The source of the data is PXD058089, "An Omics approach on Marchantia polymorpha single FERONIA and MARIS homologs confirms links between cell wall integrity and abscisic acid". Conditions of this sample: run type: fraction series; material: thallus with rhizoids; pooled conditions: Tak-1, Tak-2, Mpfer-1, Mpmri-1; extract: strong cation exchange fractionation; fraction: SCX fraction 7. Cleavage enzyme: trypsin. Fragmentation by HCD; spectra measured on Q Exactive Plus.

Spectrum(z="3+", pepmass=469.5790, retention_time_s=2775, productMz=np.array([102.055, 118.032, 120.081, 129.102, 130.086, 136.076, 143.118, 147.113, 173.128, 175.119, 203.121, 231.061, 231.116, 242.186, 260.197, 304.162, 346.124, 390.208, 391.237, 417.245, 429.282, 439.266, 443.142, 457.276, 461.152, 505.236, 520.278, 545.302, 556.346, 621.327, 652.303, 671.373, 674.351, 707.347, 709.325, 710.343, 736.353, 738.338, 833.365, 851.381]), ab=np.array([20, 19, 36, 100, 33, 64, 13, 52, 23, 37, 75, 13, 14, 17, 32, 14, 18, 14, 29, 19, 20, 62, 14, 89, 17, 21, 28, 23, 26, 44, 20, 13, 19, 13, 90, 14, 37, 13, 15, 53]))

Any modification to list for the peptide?
No modification to report.

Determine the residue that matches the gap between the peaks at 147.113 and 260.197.
Subtraction gives 113.084, which matches the residue mass of leucine or isoleucine (L/I) (113.084).

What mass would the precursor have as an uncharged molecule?
A neutral mass of 1405.715 Da follows from (m/z − 1.00728) × 3.

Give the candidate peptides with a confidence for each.
KLGGTVDDTEMIK
Estimated confidence: 99%
Next best: none in contention

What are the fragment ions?
immonium E at 102.055, y1-H2O at 129.102, y1-NH3 at 130.086, y1 at 147.113, internal DD at 231.061, b2 at 242.186, y2 at 260.197, internal DTE at 346.124, y3 at 391.237, a5 at 429.282, b5-H2O at 439.266, b5 at 457.276, internal DDTE at 461.152, y4 at 520.278, b6 at 556.346, y5 at 621.327, b7 at 671.373, y6 at 736.353, y7-H2O at 833.365, y7 at 851.381

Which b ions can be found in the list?
b2, b5, b6 and b7.

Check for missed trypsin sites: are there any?
1; cleavage was missed after K1.

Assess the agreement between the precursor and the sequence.
Using the theoretical m/z of 469.5780, one obtains an error of +2.1 ppm.